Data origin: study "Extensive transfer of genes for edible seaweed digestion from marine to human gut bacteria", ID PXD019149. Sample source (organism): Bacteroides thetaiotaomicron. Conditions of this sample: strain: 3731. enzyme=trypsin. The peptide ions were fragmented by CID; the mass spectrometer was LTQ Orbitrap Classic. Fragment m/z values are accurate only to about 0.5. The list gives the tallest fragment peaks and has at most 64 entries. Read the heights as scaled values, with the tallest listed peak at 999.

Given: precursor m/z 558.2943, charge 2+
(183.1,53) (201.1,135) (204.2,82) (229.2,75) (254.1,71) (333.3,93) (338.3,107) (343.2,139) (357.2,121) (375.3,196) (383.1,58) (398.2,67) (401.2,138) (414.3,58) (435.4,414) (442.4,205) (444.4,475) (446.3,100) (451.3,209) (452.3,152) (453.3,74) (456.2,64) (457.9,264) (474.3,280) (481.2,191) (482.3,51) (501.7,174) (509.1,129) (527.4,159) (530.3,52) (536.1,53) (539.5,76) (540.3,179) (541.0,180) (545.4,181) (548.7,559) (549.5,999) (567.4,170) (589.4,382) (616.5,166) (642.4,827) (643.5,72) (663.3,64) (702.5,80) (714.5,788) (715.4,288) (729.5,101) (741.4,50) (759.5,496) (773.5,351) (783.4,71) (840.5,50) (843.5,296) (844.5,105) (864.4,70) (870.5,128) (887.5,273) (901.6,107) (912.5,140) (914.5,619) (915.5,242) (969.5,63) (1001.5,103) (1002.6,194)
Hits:
#1 VDQMPVLEGK [fairly confident]
Modified residues: none
Chemical formula: C48H82N12O16S
Explained intensity: 31%
Cleavages seen: 9 of 9
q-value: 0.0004
Stretches of unproven order: none
Identified fragments: 204.2: y2+ | 333.3: y3+ | 446.3: y4+ | 545.4: y5+ | 642.4: y6+ | 773.5: y7+ | 901.6: y8+ | 451.3: y8++ | 509.1: y9++ | 343.2: b3+ | 474.3: b4+ | 783.4: b7+ | 912.5: b8+ | 969.5: b9+ | 527.4: y5-H2O+ | 456.2: b4-H2O+ | 549.5: prec-H2O++ | 643.5: y6+ isotope